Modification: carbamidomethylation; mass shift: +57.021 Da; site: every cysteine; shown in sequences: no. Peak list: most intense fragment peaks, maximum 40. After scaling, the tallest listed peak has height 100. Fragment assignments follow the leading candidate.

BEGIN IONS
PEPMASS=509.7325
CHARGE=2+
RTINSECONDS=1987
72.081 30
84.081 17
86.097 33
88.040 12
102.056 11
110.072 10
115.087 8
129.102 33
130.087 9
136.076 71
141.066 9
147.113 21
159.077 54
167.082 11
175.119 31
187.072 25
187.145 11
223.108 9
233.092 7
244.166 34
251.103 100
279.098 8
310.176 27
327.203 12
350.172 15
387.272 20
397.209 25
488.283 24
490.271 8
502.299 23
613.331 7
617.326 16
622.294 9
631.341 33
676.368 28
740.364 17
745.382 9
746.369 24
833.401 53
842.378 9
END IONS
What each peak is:
147.113	y1 +K
244.166	y2 +P
490.271	y4 +VM(ox)
740.364	y6 +SY
279.098	b2 +DY
129.102	y1-H2O
130.087	y1-NH3
327.203	y3-CH4SO
676.368	y6-CH4SO
88.040	a1
251.103	a2
350.172	internal SYV
72.081	imm V
84.081	imm K-NH3
136.076	imm Y
Best candidate: DYSYVM(ox)PK - 99%
Elemental formula: C46H67N9O15S | Calculated mass: 1017.4477 Da | Precursor error: +2.7 ppm | Matched intensity: 46% | Cleavages seen: 4 of 7 | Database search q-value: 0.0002 | From protein: Large ribosomal subunit protein uL4 (rplD, A0A0B7H216) | Position in protein: 95-102 | Measured neutral mass: 1017.450 Da
Likely co-fragmented peptide: DASDEDVLR [z=2] - y1 175.119, b2 187.072, y3 387.272, y4 502.299, y5 631.341, y6 746.369, y7 833.401

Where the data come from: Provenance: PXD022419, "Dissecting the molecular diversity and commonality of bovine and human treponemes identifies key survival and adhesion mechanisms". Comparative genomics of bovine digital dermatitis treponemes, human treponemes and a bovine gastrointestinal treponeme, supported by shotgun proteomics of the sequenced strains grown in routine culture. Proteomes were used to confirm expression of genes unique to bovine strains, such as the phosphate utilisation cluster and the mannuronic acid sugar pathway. Conditions of this sample: organism: Treponema phagedenis; material: cell pellet. enzyme=trypsin. Spectra from Q Exactive.